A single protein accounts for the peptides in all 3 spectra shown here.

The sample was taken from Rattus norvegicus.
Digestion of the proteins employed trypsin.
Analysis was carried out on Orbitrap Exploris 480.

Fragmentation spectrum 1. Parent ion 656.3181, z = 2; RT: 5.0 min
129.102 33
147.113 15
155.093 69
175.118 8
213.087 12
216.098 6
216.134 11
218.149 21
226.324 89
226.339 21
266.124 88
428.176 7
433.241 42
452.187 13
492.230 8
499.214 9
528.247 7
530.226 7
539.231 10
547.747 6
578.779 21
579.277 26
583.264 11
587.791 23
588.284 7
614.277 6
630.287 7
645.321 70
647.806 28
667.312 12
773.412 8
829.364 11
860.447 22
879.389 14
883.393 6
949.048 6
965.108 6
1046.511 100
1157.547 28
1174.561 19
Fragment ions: 147.113: y1+ +K; 218.149: y2+ +A; 433.241: y4+ +SQ; 645.321: y6+ +PD; 773.412: y7+ +K; 860.447: y8+ +S; 1046.511: y10+ +GE; 1174.561: y11+ +Q; 587.791: y11++; 266.124: b2+ +HQ; 452.187: b4+ +GE; 667.312: b6+ +SK; 879.389: b8+ +PD; 547.747: b10++ +SQ; 583.264: b11++ +A; 129.102: y1-H2O+; 1157.547: y11-NH3+; 578.779: y11-H2O++; 579.277: y11-NH3++; 647.806: precursor-NH3++; 213.087: internal PD; 216.098: internal SQ; 216.134: internal SK; 428.176: internal PDSQ; 499.214: internal PDSQA
Likeliest peptide: HQGESKPDSQAK
How sure: 99%

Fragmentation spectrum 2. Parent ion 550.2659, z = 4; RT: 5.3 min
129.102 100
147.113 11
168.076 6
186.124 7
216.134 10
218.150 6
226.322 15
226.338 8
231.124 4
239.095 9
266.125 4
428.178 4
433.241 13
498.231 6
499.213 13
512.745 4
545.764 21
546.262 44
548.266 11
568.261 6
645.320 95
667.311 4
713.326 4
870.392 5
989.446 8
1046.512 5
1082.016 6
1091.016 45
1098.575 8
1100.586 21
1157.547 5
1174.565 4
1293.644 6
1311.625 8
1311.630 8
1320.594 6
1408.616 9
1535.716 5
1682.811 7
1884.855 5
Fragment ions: 147.113: y1+ +K; 218.150: y2+ +A; 433.241: y4+ +SQ; 548.266: y5+ +D; 645.320: y6+ +P; 1046.512: y10+; 1174.565: y11+ +Q; 1311.630: y12+ +H; 1682.811: y16+; 1884.855: y18+ +SD; 512.745: b10++; 713.326: b14++; 129.102: y1-H2O+; 266.125: y5-NH3++; 1157.547: y11-NH3+; 168.076: b2-H2O+; 498.231: b5-H2O+; 499.213: b5-NH3+; 870.392: b9-NH3+; 568.261: b11-NH3++; 1320.594: b13-H2O+; 1408.616: b14-NH3+; 1535.716: b15-H2O+; 545.764: precursor-H2O++++; 186.124: internal GK; 216.134: internal KS; 428.178: internal PDSQ
Likeliest peptide: QGKSDGEGKHQGESKPDSQAK
How sure: 99%

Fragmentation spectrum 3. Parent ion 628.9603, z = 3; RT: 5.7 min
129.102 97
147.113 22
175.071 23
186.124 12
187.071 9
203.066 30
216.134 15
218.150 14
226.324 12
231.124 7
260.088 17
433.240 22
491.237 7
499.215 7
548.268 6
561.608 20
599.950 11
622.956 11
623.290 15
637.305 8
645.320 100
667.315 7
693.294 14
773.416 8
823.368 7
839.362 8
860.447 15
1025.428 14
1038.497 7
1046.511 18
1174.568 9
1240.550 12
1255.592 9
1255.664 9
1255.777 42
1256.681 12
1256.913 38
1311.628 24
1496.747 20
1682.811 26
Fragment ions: 147.113: y1+ +K; 218.150: y2+ +A; 433.240: y4+ +SQ; 548.268: y5+ +D; 645.320: y6+ +P; 773.416: y7+ +K; 860.447: y8+ +S; 1046.511: y10+ +GE; 1174.568: y11+ +Q; 1311.628: y12+ +H; 1496.747: y14+ +GK; 1682.811: y16+ +GE; 561.608: y16+++; 599.950: y17+++ +D; 203.066: b2+ +SD; 260.088: b3+ +G; 839.362: b8+; 1025.428: b10+ +GE; 1240.550: b12+ +SK; 129.102: y1-H2O+; 693.294: b7-H2O+; 175.071: a2+; 622.956: precursor-H2O+++; 623.290: precursor-NH3+++; 186.124: internal GK; 187.071: internal GE; 216.134: internal SK; 499.215: internal PDSQA
Likeliest peptide: SDGEGKHQGESKPDSQAK
How sure: 99%

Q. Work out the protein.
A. Transcription elongation factor A like 3 (Tceal6, M0RBL8).

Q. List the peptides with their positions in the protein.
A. QGKSDGEGKHQGESKPDSQAK (67-87), SDGEGKHQGESKPDSQAK (70-87), HQGESKPDSQAK (76-87).

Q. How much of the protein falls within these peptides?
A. 21/199 residues (11%).